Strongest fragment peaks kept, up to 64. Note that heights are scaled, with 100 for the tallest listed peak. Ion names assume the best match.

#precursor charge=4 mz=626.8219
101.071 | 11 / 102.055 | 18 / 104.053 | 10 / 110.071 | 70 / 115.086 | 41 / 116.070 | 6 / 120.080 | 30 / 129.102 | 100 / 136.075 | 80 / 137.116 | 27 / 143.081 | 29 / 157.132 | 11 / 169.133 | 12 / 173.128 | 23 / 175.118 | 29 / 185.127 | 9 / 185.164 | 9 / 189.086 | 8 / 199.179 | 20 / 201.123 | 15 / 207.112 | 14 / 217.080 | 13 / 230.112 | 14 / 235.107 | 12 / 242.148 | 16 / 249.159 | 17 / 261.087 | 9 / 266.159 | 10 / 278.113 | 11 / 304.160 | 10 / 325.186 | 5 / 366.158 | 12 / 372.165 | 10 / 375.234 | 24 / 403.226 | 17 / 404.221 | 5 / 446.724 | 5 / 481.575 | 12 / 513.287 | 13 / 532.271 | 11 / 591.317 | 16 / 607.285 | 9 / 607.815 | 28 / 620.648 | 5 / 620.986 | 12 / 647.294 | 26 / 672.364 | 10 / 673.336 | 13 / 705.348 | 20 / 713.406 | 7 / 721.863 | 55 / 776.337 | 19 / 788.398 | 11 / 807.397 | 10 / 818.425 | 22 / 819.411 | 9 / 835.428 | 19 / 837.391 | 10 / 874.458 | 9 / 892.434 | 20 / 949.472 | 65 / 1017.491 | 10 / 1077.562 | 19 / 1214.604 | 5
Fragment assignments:
* 175.118 = y1 +R
* 375.234 = y3 +LS
* 705.348 = y6 +NTD
* 818.425 = y7 +I
* 1077.562 = y9 +KM
* 607.815 = y10(2+) +H
* 673.336 = y11(2+) +M
* 721.863 = y12(2+) +P
* 481.575 = y12(3+)
* 1017.491 = y17(2+)
* 143.081 = b2 +AA
* 230.112 = b3 +S
* 672.364 = b7
* 835.428 = b8 +Y
* 949.472 = b9 +N
* 325.186 = b4-H2O
* 115.086 = a2
* 173.128 = internal SL-CO
* 189.086 = internal TD-CO
* 201.123 = internal SL
* 217.080 = internal TD
* 266.159 = internal HK
* 278.113 = internal NY
* 366.158 = internal PMH
* 104.053 = Imm-M
* 110.071 = Imm-H
* 136.075 = Imm-Y
Assignment: AASLKSNYNLPMHKMINTDLSR 99%
PTMs: none
Precursor error: -3.6 ppm
Share of listed intensity explained: 54%
Backbone bonds with an ion: 14 of 21
Taxon: Homo sapiens
Neutral mass: 2503.258 Da
Order taken from the database: L4-K5, S6-N7, K14-M15, N17-D19, L20-S21

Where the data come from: The sample under study is from Homo sapiens. The sample: material: cell lysate; method: SILAC, Q Exactive; silac pair: MCF-10A vs MCF-7. Cleavage enzyme: trypsin. Fragmentation type: HCD.